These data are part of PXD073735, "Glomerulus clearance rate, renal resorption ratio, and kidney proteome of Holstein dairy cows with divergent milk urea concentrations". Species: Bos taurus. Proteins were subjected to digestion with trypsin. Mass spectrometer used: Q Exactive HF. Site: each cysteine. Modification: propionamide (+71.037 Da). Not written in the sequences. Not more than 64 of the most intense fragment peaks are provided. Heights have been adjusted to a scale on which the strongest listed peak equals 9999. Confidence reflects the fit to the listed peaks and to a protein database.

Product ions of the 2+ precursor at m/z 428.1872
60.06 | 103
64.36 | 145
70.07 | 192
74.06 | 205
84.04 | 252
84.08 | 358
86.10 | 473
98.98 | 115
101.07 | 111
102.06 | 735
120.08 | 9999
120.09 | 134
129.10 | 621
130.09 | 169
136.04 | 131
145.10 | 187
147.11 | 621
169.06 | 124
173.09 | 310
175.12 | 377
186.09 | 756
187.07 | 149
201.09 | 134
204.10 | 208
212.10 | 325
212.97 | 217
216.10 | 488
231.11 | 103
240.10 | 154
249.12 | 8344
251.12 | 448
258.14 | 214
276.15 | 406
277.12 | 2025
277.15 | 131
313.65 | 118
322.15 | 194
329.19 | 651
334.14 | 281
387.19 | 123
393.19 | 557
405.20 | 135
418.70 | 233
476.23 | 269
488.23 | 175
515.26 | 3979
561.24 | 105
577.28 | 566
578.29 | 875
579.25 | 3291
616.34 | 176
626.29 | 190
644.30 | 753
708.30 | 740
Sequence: FEGEAM(+15.99)R (0.99)
Calculated monoisotopic mass: 854.3593 Da
Intensity explained: 77%
Backbone bonds with an ion: 6 of 6
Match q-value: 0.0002
Protein's organism: Bos taurus
Explained peaks:
60.06 | 103 "unknown"
64.36 | 145 "unknown"
70.07 | 192 "unknown"
74.06 | 205 "unknown"
84.04 | 252 "immonium E-H2O"
84.08 | 358 "unknown"
86.10 | 473 "unknown"
98.98 | 115 "unknown"
101.07 | 111 "unknown"
102.06 | 735 "immonium E"
120.08 | 9999 "immonium F"
120.09 | 134 "unknown"
129.10 | 621 "unknown"
130.09 | 169 "unknown"
136.04 | 131 "unknown"
145.10 | 187 "unknown"
147.11 | 621 "unknown"
169.06 | 124 "int(EG-H2O)"
173.09 | 310 "int(EA-CO)"
175.12 | 377 "y1"
186.09 | 756 "unknown"
187.07 | 149 "int(EG)"
201.09 | 134 "int(EA)"
204.10 | 208 "unknown"
212.10 | 325 "unknown"
212.97 | 217 "unknown"
216.10 | 488 "unknown"
231.11 | 103 "unknown"
240.10 | 154 "unknown"
249.12 | 8344 "a2"
251.12 | 448 "unknown"
258.14 | 214 "unknown"
276.15 | 406 "unknown"
277.12 | 2025 "b2"
277.15 | 131 "unknown"
313.65 | 118 "unknown"
322.15 | 194 "y2"
329.19 | 651 "y3-CH4SO"
334.14 | 281 "b3"
387.19 | 123 "unknown"
393.19 | 557 "y3"
405.20 | 135 "unknown"
418.70 | 233 "unknown"
476.23 | 269 "unknown"
488.23 | 175 "unknown"
515.26 | 3979 "y5-CH4SO"
561.24 | 105 "y5-H2O"
577.28 | 566 "unknown"
578.29 | 875 "unknown"
579.25 | 3291 "y5"
616.34 | 176 "unknown"
626.29 | 190 "unknown"
644.30 | 753 "y6-CH4SO"
708.30 | 740 "y6"